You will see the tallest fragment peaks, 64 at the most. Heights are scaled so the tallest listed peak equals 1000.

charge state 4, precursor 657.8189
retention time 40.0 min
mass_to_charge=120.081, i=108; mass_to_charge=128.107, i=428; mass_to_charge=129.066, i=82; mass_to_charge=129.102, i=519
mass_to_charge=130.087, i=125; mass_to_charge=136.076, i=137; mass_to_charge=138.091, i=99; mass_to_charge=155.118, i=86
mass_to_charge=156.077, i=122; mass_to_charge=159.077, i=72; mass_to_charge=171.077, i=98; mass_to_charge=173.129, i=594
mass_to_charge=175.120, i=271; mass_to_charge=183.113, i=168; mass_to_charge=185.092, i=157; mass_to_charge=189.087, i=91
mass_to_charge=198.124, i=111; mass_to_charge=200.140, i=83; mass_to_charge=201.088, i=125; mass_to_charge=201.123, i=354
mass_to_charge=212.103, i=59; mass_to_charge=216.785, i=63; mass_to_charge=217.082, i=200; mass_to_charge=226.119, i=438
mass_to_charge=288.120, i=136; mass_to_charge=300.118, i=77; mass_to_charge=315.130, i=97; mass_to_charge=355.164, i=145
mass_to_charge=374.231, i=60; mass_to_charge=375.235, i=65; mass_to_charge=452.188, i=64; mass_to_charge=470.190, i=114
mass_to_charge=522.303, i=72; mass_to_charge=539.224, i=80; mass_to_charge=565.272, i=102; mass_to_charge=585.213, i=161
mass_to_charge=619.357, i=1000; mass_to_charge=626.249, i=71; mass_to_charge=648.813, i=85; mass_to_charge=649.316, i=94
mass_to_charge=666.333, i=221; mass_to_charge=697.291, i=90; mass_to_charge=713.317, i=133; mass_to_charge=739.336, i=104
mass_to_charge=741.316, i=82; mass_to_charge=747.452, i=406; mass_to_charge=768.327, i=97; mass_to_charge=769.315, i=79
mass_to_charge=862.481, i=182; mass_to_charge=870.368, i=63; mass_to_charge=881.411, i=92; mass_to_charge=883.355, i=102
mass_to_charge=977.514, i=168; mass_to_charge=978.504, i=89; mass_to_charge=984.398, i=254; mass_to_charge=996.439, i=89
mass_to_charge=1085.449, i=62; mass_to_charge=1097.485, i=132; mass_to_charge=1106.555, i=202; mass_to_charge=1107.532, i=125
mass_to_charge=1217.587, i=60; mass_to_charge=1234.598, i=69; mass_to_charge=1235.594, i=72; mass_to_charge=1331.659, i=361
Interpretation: VTTDAASSHAENIPQEDDKPFTVR
Chance of being right: 0.90
PTMs: none; Molecular formula: C111H174N32O42; Calculated mass: 2627.2463 Da; Mass error: +0.1 ppm; Backbone bonds with an ion: 11 of 23; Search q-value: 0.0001; Observed mass: 2627.246 Da; Cleavage: one end was not made by the enzyme; Order not fixed by the main ion series: V1-T2, T3-I13, T22-V23
Annotation:
mz,ion
120.081,Imm-F
159.077,int AS
173.129,a2
175.120,y1
183.113,b2-18
189.087,int TD-28
198.124,int PQ-28
201.088,int AE
201.123,b2
217.082,int TD
226.119,int PQ
288.120,int TDA
315.130,int AEN
355.164,int PQE
374.231,y6^2
375.235,y3
452.188,int HAEN
470.190,int PQED
522.303,y4
585.213,int PQEDD
619.357,y5
649.316,b13^2
666.333,y11^2
747.452,y6
862.481,y7
977.514,y8
996.439,b19-18^2
1106.555,y9
1217.587,y10-17
1234.598,y10
1235.594,y10 isotope
1331.659,y11

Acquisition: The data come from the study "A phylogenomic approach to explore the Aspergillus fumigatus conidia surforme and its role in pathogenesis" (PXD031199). The sample: material: conidial surface peptides (trypsin shaving); medium: potato dextrose agar. Digestion of the proteins employed trypsin. These spectra were measured on Q Exactive HF.